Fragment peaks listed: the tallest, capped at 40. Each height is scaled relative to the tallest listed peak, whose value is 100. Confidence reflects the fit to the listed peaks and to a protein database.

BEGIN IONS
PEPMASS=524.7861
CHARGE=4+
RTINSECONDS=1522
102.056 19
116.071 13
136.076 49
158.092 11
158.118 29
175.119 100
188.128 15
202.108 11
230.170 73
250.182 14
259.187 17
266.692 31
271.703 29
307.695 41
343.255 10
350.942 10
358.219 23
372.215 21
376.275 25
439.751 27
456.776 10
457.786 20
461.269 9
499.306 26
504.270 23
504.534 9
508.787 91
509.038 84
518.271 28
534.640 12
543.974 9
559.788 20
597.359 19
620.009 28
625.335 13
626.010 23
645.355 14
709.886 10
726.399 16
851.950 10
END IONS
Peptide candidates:
1) (tmt)-IRDQ(deam)YEM(ox)PGK(tmt)LDR | strong
PTMs: a TMT 6/10/11-plex tag on the N-terminus, deamidation on Q4, oxidation on M7 and a TMT 6/10/11-plex tag on K10
Molecular formula: C85[13C]8H152N22[15N]2O28S
Calculated mass: 2095.1138 Da
Precursor mass error: +0.7 ppm
Protein: Titin (Ttn, A2ASS6)
Stretches of unproven order: Y5-E6, P8-D12
Fragment ions: y1 (175.12), y6^2+ (457.79), b1 (343.26), b2^2+ (250.18), b3^2+ (307.70), b4^2+ (372.22), b6^2+ (518.27), y1-NH3 (158.09), b3-NH3 (597.36), b4-NH3 (726.40), precursor-CH4SO^4+ (508.79), immonium E (102.06), immonium Y (136.08), intact tag (230.17), precursor-CH4SO^4+ M+1 (509.04)

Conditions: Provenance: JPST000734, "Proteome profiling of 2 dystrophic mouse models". The sample was taken from Mus musculus. Recorded for this sample: strain: C57BL/6 background; material: tibialis anterior muscle; health: mixed: healthy and Duchenne muscular dystrophy models; time: 80 weeks of age; multiplexed genotypes: wild type, mdx, mdx52 (3 mice each); fraction: IEF fraction 72. The enzyme used for digestion was trypsin. Fragmentation was carried out by HCD, with Q Exactive as the instrument.